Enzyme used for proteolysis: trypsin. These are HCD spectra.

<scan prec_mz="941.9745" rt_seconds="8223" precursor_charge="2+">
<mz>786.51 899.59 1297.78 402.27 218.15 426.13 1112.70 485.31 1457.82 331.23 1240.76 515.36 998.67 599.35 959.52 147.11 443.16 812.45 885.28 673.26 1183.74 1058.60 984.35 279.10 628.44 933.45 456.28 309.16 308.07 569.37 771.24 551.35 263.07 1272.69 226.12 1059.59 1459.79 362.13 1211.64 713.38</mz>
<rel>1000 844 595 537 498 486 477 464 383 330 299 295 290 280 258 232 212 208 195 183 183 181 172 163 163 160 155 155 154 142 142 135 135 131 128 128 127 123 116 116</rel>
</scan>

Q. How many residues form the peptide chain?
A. The peptide is 18 residues long.

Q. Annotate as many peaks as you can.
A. 147.11: y1, 218.15: y2, 331.23: y3, 402.27: y4, 515.36: y5, 628.44: y6, 786.51: y8, 899.59: y9, 998.67: y10, 1112.70: y11, 1183.74: y12, 1240.76: y13, 1297.78: y14, 1457.82: y15, 279.10: b2, 426.13: b3, 771.24: b7, 885.28: b8, 984.35: b9, 362.13: b3-CH4SO, 933.45: parent-NH3++, 263.07: int(DM[Oxidation]), 308.07: int(M[Oxidation]C[Carbamidomethyl])

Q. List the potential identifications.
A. YDM[Oxidation]C[Carbamidomethyl]GGANVIGTLLAIAK
Match confidence: secure, 99%

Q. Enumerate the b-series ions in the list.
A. b2, b3, b7, b8 and b9.